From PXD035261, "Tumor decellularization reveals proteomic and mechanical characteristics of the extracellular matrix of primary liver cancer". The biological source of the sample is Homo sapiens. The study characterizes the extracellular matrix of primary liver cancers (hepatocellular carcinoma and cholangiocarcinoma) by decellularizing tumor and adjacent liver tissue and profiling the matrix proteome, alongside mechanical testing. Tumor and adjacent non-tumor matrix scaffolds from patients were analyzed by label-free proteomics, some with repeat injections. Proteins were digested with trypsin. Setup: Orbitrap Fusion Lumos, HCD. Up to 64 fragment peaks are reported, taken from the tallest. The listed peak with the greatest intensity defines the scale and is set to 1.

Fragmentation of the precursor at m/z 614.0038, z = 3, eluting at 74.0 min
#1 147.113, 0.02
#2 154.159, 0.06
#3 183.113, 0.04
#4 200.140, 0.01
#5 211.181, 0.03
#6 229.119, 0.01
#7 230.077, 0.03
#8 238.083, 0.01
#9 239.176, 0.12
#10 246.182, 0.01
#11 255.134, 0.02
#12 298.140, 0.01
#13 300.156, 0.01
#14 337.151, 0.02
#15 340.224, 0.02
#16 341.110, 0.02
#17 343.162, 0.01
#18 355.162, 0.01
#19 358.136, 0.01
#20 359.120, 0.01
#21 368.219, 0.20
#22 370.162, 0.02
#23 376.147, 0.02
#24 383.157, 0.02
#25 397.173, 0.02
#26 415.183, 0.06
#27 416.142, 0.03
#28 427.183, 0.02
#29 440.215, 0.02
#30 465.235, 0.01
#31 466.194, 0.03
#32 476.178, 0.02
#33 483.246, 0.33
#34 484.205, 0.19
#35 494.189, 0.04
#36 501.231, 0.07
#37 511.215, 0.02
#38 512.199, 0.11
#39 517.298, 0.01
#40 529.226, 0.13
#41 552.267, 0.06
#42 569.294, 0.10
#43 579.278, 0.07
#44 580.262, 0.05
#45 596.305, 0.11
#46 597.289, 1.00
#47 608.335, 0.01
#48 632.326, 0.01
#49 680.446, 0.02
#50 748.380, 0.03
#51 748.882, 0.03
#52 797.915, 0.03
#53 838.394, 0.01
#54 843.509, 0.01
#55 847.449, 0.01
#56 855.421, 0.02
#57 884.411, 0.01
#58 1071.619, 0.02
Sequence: RPLSLLYLDHN[+0.9840]GN[+0.9840]VVK
Confidence: strong
PTMs: deamidation on N11 and deamidation on N13; Elemental formula: C83H134N22O25; Share of listed intensity explained: 6%; Bond coverage: 9 of 15
Explained peaks: 147.11 -> y1; 246.18 -> y2; 517.30 -> y5; 608.34 -> p-NH3+++; 632.33 -> y6; 680.45 -> b6; 748.38 -> b13++; 748.88 -> b13++ 13C; 797.92 -> b14++; 843.51 -> b7; 847.45 -> b15++; 884.41 -> y8; 1071.62 -> b9